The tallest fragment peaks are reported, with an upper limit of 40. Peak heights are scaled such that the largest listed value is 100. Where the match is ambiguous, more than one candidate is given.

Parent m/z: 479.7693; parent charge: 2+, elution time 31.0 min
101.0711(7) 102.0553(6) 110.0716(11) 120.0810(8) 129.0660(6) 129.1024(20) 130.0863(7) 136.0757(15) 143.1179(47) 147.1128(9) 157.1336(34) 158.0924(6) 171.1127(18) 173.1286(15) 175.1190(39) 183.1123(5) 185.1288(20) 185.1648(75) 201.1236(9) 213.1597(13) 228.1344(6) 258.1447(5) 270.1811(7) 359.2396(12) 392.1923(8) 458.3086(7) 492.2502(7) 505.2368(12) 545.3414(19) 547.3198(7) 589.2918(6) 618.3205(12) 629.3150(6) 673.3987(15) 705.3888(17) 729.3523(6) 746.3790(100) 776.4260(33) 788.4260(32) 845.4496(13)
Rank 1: LVGALNSER
Match confidence: confident
Chemical formula: C40H71N13O14
Calculated monoisotopic mass: 957.5243 Da
Precursor mass error: -0.3 ppm
Backbone bonds with an ion: 6 of 8
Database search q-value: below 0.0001
Neutral mass: 957.524 Da
Fragment annotation:
101.0711(7) [internal-GA-CO] 102.0553(6) [E immonium] 110.0716(11) [none] 120.0810(8) [none] 129.0660(6) [internal-GA] 129.1024(20) [none] 130.0863(7) [none] 136.0757(15) [none] 143.1179(47) [none] 147.1128(9) [none] 157.1336(34) [internal-AL-CO] 158.0924(6) [y(1)-NH3] 171.1127(18) [none] 173.1286(15) [none] 175.1190(39) [y(1)] 183.1123(5) [none] 185.1288(20) [internal-AL] 185.1648(75) [a(2)] 201.1236(9) [none] 213.1597(13) [b(2)] 228.1344(6) [internal-LN] 258.1447(5) [none] 270.1811(7) [b(3)] 359.2396(12) [none] 392.1923(8) [none] 458.3086(7) [none] 492.2502(7) [none] 505.2368(12) [y(4)] 545.3414(19) [none] 547.3198(7) [none] 589.2918(6) [none] 618.3205(12) [y(5)] 629.3150(6) [none] 673.3987(15) [none] 705.3888(17) [none] 729.3523(6) [y(7)-NH3] 746.3790(100) [y(7)] 776.4260(33) [none] 788.4260(32) [none] 845.4496(13) [y(8)]

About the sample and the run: Source species: Drosophila melanogaster. Cleaved with trypsin. MS/MS on Q Exactive, fragmentation by HCD.